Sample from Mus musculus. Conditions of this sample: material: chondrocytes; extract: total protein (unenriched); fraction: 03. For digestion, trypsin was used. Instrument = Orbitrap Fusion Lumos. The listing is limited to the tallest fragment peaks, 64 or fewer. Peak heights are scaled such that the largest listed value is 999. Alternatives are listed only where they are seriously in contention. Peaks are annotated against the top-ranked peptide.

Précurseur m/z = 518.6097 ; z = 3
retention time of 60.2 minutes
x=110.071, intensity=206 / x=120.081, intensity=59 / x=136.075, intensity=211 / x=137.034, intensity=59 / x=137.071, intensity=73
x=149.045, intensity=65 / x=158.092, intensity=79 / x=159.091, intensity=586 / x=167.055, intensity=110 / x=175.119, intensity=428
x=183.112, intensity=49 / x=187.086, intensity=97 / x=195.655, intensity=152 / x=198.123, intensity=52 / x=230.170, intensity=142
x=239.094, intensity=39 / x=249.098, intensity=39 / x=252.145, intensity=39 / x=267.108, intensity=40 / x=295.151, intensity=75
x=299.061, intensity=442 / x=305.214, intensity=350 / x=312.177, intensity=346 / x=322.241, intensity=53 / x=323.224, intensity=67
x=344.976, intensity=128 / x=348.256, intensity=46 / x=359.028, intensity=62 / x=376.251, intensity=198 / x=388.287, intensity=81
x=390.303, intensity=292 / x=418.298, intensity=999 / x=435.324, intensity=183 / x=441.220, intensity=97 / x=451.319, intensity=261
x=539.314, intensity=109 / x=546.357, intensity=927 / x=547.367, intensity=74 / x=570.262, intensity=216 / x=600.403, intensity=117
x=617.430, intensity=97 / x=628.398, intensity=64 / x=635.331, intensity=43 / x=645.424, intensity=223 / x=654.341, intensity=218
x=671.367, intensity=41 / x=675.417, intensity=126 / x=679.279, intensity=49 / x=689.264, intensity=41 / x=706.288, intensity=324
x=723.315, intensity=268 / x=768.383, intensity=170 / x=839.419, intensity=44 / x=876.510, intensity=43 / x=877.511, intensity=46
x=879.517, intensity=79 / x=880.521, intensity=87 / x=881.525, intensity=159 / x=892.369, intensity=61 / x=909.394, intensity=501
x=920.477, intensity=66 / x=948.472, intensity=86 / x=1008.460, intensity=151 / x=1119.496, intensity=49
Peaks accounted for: imm H 110.07 | y1-NH3 158.09 | imm W 159.09 | y1 175.12 | internal-EH-H2O 249.10 | internal-EH 267.11 | y2-NH3 295.15 | cleaved tag 305.21 | y2 312.18 | a1 390.30 | b1 418.30 | y3 441.22 | b2 546.36 | y4 570.26 | a3 617.43 | b3-NH3 628.40 | b3 645.42 | y5-NH3 706.29 | y5 723.32 | y6-NH3 892.37 | y6 909.39 | y7 1008.46 | y8-NH3 1119.50
Peptide matches:
#1 (tmtpro)-IQVWH(ox)EEHR (very likely, 90%)
PTMs: a TMTpro tag on the N-terminus and oxidation on H5 | Molecular formula: C63[13C]7H105N19[15N]2O19 | Calculated mass: 1552.8071 Da | Bonds covered: 8 of 8